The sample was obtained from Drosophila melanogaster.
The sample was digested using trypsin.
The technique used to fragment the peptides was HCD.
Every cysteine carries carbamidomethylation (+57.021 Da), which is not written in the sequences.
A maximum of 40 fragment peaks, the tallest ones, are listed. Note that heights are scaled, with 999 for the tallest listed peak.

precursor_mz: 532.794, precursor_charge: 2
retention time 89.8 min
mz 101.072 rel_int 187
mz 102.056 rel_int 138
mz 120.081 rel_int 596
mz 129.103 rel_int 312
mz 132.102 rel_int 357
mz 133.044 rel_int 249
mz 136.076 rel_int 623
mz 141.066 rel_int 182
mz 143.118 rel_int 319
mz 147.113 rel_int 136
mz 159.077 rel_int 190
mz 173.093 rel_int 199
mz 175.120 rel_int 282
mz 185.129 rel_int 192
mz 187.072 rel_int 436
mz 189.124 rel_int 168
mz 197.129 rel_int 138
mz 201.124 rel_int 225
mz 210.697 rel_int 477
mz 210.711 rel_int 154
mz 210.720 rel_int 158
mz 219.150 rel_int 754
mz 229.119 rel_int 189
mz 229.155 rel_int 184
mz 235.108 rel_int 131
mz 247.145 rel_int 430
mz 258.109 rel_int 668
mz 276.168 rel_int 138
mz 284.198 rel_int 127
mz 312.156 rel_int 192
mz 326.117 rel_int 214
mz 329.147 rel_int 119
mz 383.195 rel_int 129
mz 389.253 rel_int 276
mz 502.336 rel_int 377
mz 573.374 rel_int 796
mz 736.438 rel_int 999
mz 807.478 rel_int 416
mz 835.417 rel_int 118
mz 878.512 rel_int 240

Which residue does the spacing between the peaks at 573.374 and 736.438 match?
The gap is 163.064, which matches tyrosine (Y), residue mass 163.063.

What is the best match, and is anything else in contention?
ADAAYAILTR
Confidence: 99%

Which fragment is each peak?
136.08 (imm. Y) | 159.08 (a2) | 175.12 (y1) | 185.13 (internal-AI) | 187.07 (b2) | 235.11 (internal-AY) | 258.11 (b3) | 276.17 (y2) | 329.15 (b4) | 389.25 (y3) | 502.34 (y4) | 573.37 (y5) | 736.44 (y6) | 807.48 (y7) | 878.51 (y8)

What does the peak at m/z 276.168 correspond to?
At m/z 276.168 the ion is y2, which denotes the last 2 residues (TR), charge 1+.

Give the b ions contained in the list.
b2, b3 and b4.

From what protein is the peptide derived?
Hydroxysteroid dehydrogenase-like protein 2 (Hsdl2, Q9VB10), residues 225 to 234.

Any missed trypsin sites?
None present.